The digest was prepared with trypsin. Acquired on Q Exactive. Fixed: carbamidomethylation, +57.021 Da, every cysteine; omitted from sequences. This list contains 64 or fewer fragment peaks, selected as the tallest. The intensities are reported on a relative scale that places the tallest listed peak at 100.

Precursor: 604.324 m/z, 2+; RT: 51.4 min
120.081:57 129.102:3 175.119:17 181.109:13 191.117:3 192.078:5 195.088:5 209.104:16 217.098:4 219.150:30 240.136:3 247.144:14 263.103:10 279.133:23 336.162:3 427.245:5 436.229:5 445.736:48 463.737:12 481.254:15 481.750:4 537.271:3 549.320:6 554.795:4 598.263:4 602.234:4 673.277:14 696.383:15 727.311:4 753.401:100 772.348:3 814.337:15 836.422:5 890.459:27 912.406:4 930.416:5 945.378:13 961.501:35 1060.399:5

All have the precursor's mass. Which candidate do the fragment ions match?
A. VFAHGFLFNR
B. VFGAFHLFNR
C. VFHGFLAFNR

VFAHGFLFNR, candidate A. Matched fragment ions of the b and y series: 11 for A, 7 for B and 6 for C.

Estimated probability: 99%
Fragment annotation: 120.08 immonium F, 175.12 y1, 181.11 internal AH-CO, 195.09 internal HG, 209.10 internal AH, 219.15 a2, 247.14 b2, 436.23 y3, 445.74 y7²⁺, 481.25 y8²⁺, 549.32 y4, 554.80 y9²⁺, 696.38 y5, 753.40 y6, 890.46 y7, 961.50 y8
Apparently also in the isolation window: FDMSEYMER/2 at m/z 604.24, with 263.10 b2, 598.26 y4, 727.31 y5, 814.34 y6, 945.38 y7